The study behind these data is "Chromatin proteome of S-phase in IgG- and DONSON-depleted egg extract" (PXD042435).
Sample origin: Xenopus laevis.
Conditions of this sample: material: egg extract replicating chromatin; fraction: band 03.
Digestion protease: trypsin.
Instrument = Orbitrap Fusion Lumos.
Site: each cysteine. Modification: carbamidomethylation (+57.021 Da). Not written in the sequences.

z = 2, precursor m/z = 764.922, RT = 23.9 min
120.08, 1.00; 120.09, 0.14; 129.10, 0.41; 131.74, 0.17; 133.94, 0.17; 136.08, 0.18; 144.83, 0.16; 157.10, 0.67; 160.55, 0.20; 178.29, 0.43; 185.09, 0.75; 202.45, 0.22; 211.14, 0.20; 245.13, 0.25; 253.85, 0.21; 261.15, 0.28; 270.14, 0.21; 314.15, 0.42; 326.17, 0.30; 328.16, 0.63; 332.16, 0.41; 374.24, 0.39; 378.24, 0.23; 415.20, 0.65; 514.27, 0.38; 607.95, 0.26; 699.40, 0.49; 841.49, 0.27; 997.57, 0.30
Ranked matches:
- SPFTVGVAAPLDLNK (confidence 99%)
PTMs: none
Formula: C70H113N17O21
Explained intensity: 64%
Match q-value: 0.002
Observed mass: 1527.829 Da
Order not fixed by the main ion series: S1-P2, T4-V5, G6-A9, P10-D12, N14-K15
Annotation: 120.08 [imm F], 129.10 [y_1-H2O], 157.10 [a_2], 185.09 [b_2], 245.13 [int. PF], 261.15 [y_2], 314.15 [b_3-H2O], 326.17 [int. PLD], 332.16 [b_3], 374.24 [y_3], 415.20 [b_4-H2O], 514.27 [b_5-H2O], 699.40 [y_6], 997.57 [y_10]